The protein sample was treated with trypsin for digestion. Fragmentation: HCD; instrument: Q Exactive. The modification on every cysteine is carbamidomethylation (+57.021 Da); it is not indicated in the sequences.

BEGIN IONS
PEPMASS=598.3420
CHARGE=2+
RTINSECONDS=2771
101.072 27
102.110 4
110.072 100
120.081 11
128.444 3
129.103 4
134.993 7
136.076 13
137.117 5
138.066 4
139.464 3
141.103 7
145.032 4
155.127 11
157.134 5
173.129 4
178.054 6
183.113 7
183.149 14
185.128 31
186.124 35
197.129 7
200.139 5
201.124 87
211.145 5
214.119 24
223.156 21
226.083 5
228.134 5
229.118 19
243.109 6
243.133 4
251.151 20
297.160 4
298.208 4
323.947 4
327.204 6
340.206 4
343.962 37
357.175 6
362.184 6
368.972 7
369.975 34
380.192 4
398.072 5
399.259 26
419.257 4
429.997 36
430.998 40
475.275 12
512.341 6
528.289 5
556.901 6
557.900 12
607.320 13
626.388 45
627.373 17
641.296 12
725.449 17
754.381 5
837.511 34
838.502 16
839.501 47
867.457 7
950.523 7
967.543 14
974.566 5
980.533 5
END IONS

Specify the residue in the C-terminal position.
R, that is, arginine.

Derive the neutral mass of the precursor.
1194.669 Da, calculated as (m/z − 1.00728) × 2.

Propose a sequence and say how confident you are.
DLQNVNITLR(+10.01)
How sure: very strong, 99%

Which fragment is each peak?
101.072 is Imm-Q; 185.128 is y1; 201.124 is a2; 229.118 is b2; 298.208 is y2; 327.204 is int(VNI); 357.175 is b3; 399.259 is y3; 475.275 is y8-H2O²⁺; 512.341 is y4; 626.388 is y5; 725.449 is y6; 839.501 is y7; 950.523 is y8-NH3; 967.543 is y8

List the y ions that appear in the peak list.
y1, y2, y3, y4, y5, y6, y7 and y8.

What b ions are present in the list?
b2 and b3.